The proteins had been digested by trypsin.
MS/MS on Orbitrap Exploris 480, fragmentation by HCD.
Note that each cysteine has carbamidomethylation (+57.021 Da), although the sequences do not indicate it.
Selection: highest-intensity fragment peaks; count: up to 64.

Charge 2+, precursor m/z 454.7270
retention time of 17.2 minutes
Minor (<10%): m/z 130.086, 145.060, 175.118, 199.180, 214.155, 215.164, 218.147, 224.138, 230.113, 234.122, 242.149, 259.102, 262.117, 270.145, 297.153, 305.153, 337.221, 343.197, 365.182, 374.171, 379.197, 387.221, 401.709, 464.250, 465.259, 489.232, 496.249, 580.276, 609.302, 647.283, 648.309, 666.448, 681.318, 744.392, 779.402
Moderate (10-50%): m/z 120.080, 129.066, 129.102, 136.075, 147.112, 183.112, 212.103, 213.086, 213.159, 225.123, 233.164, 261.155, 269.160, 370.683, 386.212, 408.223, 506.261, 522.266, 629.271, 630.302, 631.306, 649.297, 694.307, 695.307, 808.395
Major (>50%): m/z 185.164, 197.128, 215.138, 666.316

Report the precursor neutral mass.
Using (m/z − 1.00728) × 2, the mass is 907.439 Da.

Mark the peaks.
147.112 [y1 +K], 261.155 [y2 +N], 408.223 [y3 +F], 522.266 [y4 +N], 609.302 [y5 +S], 305.153 [y5++], 666.316 [y6 +G], 779.402 [y7 +I], 129.102 [y1-H2O], 130.086 [y1-NH3], 649.297 [y6-NH3], 225.123 [b2-H2O], 215.138 [a2], 259.102 [int GSN], 120.080 [Imm-F]

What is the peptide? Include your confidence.
1. EIGSNFNK | secure, 99%

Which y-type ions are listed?
y1, y2, y3, y4, y5, y6 and y7.

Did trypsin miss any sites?
Zero.

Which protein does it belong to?
peptidylprolyl isomerase (fkb-5, Q95Q60), residues 102 to 109.